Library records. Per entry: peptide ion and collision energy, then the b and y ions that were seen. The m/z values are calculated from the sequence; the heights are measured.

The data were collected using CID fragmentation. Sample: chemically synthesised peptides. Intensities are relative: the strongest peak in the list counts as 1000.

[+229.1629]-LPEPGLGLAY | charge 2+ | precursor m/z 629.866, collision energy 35
253.118|294 <y2>, 343.254|118 <b1>, 366.202|59 <y3>, 423.224|118 <y4>,
569.350|1000 <b3>, 690.382|1000 <y7>, 723.424|59 <b5>, 836.508|412 <b6>,
893.529|588 <b7>, 916.477|118 <y9>, 1006.613|588 <b8>, 1077.651|59 <b9>

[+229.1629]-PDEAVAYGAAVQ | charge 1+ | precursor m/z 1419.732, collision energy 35
442.250|150 <b2>, 571.292|170 <b3>, 642.330|270 <b4>, 741.398|480 <b5>,
812.435|590 <b6>, 975.498|560 <b7>, 1032.520|330 <b8>, 1103.557|620 <b9>,
1174.594|980 <b10>, 1273.663|1000 <b11>

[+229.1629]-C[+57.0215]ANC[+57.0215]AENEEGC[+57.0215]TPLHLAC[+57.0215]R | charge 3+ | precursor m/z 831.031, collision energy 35
328.668|80 <y5(2+)>, 335.150|80 <y2>, 385.211|10 <y6(2+)>, 390.201|70 <b1>,
406.187|230 <y3>, 433.737|150 <y7(2+)>, 461.238|70 <b2>, 484.261|70 <y8(2+)>,
519.271|350 <y4>, 564.276|40 <y9(2+)>, 575.281|170 <b3>, 592.787|240 <y10(2+)>,
656.330|370 <y5>, 657.308|250 <y11(2+)>, 721.829|50 <y12(2+)>, 735.312|250 <b4>,
769.414|90 <y6>, 778.851|160 <y13(2+)>, 806.349|360 <b5>, 843.372|40 <y14(2+)>,
866.466|1000 <y7>, 878.891|20 <y15(2+)>, 935.391|530 <b6>, 958.906|20 <y16(2+)>,
967.514|310 <y8>, 986.911|510 <b15(2+)>, 1015.927|20 <y17(2+)>, 1043.453|420 <b16(2+)>,
1049.434|150 <b7>, 1051.446|50 <y18(2+)>, 1078.972|230 <b17(2+)>, 1127.545|110 <y9>,
1158.987|180 <b18(2+)>, 1178.477|200 <b8>, 1184.566|280 <y10>, 1307.519|190 <b9>,
1313.609|120 <y11>, 1364.541|90 <b10>, 1442.651|20 <y12>, 1524.572|30 <b11>,
1556.694|20 <y13>, 1625.619|80 <b12>, 1835.756|40 <b14>

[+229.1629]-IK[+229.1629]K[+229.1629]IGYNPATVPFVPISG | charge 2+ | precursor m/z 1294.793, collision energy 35
373.208|20 <y4>, 700.512|10 <b2>, 716.398|110 <y7>, 815.466|20 <y8>,
837.039|160 <b9(2+)>, 887.563|420 <b10(2+)>, 937.098|1000 <b11(2+)>, 985.624|30 <b12(2+)>,
1057.770|20 <b3>, 1059.158|240 <b13(2+)>, 1084.604|20 <y11>, 1108.692|530 <b14(2+)>,
1157.219|10 <b15(2+)>, 1170.854|40 <b4>, 1198.647|10 <y12>, 1213.761|50 <b16(2+)>,
1227.876|10 <b5>, 1257.277|40 <b17(2+)>, 1390.939|40 <b6>, 1504.982|120 <b7>,
1673.072|30 <b9>, 1774.119|50 <b10>, 1873.188|280 <b11>